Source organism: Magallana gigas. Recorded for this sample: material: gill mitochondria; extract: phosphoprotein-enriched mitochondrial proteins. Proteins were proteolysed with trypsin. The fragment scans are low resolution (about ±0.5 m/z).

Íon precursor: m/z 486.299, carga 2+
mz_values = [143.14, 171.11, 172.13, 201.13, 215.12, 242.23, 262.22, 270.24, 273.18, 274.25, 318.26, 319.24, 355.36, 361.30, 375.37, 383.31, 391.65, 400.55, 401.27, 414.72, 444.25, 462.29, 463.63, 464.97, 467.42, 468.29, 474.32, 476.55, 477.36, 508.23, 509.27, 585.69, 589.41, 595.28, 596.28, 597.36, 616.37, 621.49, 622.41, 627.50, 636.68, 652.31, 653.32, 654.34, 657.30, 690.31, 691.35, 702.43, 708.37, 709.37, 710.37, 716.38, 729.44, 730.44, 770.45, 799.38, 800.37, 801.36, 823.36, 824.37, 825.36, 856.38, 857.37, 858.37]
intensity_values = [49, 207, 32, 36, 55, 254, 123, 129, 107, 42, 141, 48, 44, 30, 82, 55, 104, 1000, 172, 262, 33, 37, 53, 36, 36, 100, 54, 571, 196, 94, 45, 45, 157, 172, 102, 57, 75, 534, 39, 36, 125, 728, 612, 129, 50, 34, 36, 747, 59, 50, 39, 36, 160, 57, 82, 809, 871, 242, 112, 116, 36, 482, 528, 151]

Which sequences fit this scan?
IGLIAKGGDK
Certainty: 0.95

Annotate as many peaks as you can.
{"y8": 801.36, "y8(2+)": 401.27, "y9 +G": 858.37, "b2 +IG": 171.11, "b5 +LIA": 468.29, "b8 +KGG": 710.37, "b9 +D": 825.36, "a2": 143.14}

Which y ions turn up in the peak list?
y8 and y9.

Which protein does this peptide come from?
Sodium-dependent phosphate transport protein 2B (A0A8W8I6B1), residues 267 to 276 (other genes whose proteins hold it: 3).

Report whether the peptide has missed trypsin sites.
Count: 1. Location: after K6.

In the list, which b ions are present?
b2, b5, b8 and b9.